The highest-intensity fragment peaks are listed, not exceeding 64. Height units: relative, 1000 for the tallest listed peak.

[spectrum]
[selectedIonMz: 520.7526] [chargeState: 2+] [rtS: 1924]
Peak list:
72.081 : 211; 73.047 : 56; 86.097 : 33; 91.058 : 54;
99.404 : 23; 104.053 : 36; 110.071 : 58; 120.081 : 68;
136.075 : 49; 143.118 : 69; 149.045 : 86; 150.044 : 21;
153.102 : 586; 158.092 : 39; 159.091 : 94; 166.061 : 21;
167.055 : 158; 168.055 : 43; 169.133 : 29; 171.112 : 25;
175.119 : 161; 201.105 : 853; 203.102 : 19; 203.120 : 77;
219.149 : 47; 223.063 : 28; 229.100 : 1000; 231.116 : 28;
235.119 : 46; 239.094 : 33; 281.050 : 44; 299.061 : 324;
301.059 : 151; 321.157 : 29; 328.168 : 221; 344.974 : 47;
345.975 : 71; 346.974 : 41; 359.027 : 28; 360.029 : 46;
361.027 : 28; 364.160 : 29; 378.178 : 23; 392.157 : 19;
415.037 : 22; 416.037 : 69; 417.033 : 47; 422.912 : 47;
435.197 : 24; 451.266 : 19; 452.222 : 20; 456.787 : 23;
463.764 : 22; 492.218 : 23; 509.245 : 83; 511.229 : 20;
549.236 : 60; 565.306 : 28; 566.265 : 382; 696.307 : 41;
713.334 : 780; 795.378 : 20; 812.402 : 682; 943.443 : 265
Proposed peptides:
1. PMVFGGGGYR (confidence 99%)
Mods: none; Molecular formula: C47H69N13O12S; Error: -0.3 ppm; Share of listed intensity explained: 66%; From protein: NSFL1 cofactor p47 (nsfl1c.S, A0A1L8ELZ2); Residues: 147-156; Order not shown by the fragments: G7-Y9
Ion assignments:
- 175.12: y1
- 452.22: y4
- 509.25: y5
- 566.27: y6
- 713.33: y7
- 812.40: y8
- 943.44: y9
- 229.10: b2
- 328.17: b3
- 158.09: y1-NH3
- 321.16: y2-NH3
- 378.18: y3-NH3
- 435.20: y4-NH3
- 492.22: y5-NH3
- 549.24: y6-NH3
- 696.31: y7-NH3
- 795.38: y8-NH3
- 201.11: a2
- 203.12: internal MV-CO
- 231.12: internal MV
- 72.08: V immonium
- 104.05: M immonium
- 120.08: F immonium
- 136.08: Y immonium

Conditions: Species sampled: Xenopus laevis. Proteins trypsin-digested overnight, desalted on ZipTip C18; nanoLC (50 cm PepMap C18, 98 min gradient) on Q Exactive Plus, full scan 70,000 resolution, HCD Top20 data-dependent MS/MS. Enzyme: trypsin. The spectra were recorded on Q Exactive Plus.